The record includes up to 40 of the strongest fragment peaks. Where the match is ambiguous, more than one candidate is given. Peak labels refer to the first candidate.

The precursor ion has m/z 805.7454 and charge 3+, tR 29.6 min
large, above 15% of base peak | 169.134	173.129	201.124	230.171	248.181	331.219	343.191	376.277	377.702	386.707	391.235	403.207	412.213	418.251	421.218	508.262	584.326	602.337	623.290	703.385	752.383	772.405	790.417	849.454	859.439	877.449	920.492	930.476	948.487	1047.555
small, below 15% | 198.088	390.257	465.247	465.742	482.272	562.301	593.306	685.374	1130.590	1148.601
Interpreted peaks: b1 at 331.22 | b2 at 418.25 | b4 at 602.34 | b5 at 703.39 | b6 at 790.42 | b7 at 877.45 | b8 at 948.49 | b9 at 1047.56 | b10 at 1148.60 | y2-H2O at 201.12 | b4-H2O at 584.33 | b5-H2O at 685.37 | b6-H2O at 772.41 | b7-H2O at 859.44 | b8-H2O at 930.48 | b10-H2O at 1130.59 | a2 at 390.26 | a7 at 849.45 | a8 at 920.49 | int. PPPV at 391.24 | int. PPVGN at 465.25 | int. PPPVGN at 562.30 | int. PPVGNQ at 593.31 | cleaved tag at 230.17
Proposed sequence: (+229.16)-TSPSTSSAVTPPPVGNQSGQSIS 0.90
PTMs: a TMT 6/10/11-plex tag on the N-terminus
Chemical formula: C98[13C]4H168N27[15N]O39
Calculated monoisotopic mass: 2414.2128 Da
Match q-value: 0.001
Order taken from the database: P3-S4, P11-S23

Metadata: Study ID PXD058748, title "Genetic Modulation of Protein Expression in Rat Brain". The material is from Rattus norvegicus. Cleavage enzyme: trypsin. Instrument: Orbitrap Fusion; fragmentation: HCD.